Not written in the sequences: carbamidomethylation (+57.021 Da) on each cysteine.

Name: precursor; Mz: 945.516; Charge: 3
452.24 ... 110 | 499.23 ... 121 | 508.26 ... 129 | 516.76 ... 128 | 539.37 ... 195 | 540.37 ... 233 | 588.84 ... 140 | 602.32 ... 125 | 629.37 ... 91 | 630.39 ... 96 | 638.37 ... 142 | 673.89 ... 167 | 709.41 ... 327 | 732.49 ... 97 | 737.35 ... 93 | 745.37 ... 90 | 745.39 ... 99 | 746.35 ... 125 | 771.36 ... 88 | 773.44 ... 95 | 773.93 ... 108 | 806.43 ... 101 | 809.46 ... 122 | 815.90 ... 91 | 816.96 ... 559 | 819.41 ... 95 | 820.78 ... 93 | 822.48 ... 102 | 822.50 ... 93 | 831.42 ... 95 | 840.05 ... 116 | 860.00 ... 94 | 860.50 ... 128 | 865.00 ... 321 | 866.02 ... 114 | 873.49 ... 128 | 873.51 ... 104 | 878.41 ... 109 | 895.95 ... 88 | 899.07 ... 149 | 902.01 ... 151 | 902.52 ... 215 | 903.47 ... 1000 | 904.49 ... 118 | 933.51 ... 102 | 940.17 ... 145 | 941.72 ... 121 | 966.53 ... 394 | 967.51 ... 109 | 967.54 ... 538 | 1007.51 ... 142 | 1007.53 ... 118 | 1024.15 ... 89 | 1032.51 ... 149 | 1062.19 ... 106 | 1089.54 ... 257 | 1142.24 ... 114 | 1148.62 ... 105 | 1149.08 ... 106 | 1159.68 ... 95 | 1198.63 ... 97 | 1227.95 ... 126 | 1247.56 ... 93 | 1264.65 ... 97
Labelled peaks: 903.47 (y8) | 816.96 (b17²⁺) | 966.53 (b20²⁺) | 709.41 (b15²⁺) | 865.00 (b18-NH3²⁺) | 1089.54 (y10) | 902.52 (b9-NH3) | 539.37 (b5) | 673.89 (b14²⁺) | 902.01 (b19²⁺) | 1032.51 (y9) | 638.37 (b13²⁺) | 588.84 (b12²⁺) | 508.26 (y9-NH3²⁺) | 516.76 (y9²⁺) | 873.49 (b18²⁺) | 452.24 (y8²⁺) | 822.48 (b8) | 806.43 (y7) | 773.44 (b16²⁺) | 629.37 (b13-H2O²⁺)
First choice: RALVVPGEPVGTVAAQSIGEPGTQMTLR, probability 0.90
Explained intensity: 49% | Protein match: DNA-directed RNA polymerase subunit Rpo1C (rpo1C, A0ABY6HP60) | Location: 67-94 | Organism: Candidatus Lokiarchaeum | Stretches of unproven order: R1-V5, P6-E8, P9-T12, G22-R28

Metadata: The analysed material came from Candidatus Lokiarchaeum ossiferum. The sample: material: formaldehyde-crosslinked cell lysate; treatment: anti-Lokiactin antibody pull-down; extract: immunoprecipitation, on-bead digest. Enzymatic digestion was performed using trypsin. MS used: timsTOF HT.